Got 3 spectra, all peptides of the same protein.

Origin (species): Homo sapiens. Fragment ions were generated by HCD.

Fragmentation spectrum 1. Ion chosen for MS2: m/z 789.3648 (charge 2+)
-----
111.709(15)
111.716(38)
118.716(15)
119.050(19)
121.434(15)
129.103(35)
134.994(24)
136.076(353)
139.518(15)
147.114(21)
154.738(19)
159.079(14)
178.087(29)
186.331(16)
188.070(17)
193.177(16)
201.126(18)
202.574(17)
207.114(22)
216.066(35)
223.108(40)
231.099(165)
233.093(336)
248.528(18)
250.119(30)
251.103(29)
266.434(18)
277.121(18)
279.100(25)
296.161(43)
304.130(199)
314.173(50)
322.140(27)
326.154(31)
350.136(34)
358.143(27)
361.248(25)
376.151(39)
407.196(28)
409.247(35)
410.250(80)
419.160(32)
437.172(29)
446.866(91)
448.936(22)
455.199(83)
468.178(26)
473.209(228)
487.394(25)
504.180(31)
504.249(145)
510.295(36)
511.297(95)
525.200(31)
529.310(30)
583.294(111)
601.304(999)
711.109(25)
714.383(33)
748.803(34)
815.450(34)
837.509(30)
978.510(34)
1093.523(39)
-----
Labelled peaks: y1 +K 147.114; y3 +ME 407.196; y4 +P 504.249; y5 +P 601.304; y6 +I 714.383; y9 +DYT 1093.523; b2 +YS 251.103; b3 +A 322.140; y1-H2O 129.103; y5-H2O 583.294; b2-H2O 233.093; b3-H2O 304.130; a2 223.108; YD internal 279.100; PPM internal 326.154; AYD internal 350.136; PME internal 358.143; TIPP internal 409.247; PPME internal 455.199; imm Y 136.076
Best match: YSAYDYTIPPMEK [near certain]

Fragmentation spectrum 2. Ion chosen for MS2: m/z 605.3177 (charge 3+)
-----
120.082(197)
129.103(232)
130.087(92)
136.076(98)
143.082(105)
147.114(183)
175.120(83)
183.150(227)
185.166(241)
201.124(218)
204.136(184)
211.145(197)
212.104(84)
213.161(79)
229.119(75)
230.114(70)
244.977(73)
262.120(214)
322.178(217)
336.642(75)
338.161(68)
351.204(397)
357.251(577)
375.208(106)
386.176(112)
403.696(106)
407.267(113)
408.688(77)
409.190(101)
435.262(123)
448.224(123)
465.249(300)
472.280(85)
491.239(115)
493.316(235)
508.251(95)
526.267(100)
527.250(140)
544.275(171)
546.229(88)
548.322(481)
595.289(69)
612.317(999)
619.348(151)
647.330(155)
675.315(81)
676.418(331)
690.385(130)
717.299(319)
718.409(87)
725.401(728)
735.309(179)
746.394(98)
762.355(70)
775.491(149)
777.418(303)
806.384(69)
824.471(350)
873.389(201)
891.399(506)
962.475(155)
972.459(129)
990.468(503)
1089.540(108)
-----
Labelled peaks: y1 +K 147.114; y2 +G 204.136; y3 +F 351.204; y4 +N 465.249; y5 +F 612.317; y6 +L 725.401; y7 +V 824.471; b6 735.309; b8 +VG 891.399; b9 +V 990.468; b10 +V 1089.540; y1-H2O 129.103; y1-NH3 130.087; y4-NH3 448.224; y5-NH3 595.289; b4-H2O 546.229; b6-H2O 717.299; b7-H2O^2 408.688; b8-H2O 873.389; b9-H2O 972.459; a9 962.475; VL-CO internal 185.166; VL internal 213.161; FN internal 262.120; LFN internal 375.208; FNF internal 409.190; YRGN internal 491.239; imm F 120.082; imm Y 136.076
Best match: EDYRGNVGVVLFNFGK [near certain]

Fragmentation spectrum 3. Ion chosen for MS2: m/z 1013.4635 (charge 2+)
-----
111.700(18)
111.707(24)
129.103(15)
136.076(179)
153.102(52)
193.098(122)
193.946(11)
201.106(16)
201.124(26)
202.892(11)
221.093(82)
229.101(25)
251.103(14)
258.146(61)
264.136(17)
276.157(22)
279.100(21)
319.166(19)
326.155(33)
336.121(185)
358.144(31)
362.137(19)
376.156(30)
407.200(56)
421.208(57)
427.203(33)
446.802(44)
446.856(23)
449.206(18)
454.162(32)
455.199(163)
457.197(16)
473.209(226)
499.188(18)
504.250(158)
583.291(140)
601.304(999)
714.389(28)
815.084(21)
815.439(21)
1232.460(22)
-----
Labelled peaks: y2 +EK 276.157; y3 +M 407.200; y4 +P 504.250; y5 +P 601.304; y6 +I 714.389; y7 +T 815.439; b2 +GY 221.093; b3 +D 336.121; b4 +L 449.206; y1-H2O 129.103; y2-H2O 258.146; y5-H2O 583.291; a2 193.098; a4 421.208; PM-CO internal 201.106; PM internal 229.101; YS internal 251.103; YD internal 279.100; PPM internal 326.155; PME internal 358.144; PPME internal 455.199; imm Y 136.076
Best match: GYDLYSAYDYTIPPMEK [near certain]

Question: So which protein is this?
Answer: Deoxyuridine 5'-triphosphate nucleotidohydrolase, mitochondrial (DUT, P33316).

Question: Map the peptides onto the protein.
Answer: GYDLYSAYDYTIPPMEK (135-151), YSAYDYTIPPMEK (139-151), EDYRGNVGVVLFNFGK (191-206).

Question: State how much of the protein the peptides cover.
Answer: Coverage by residue: 33 of 252 (13%).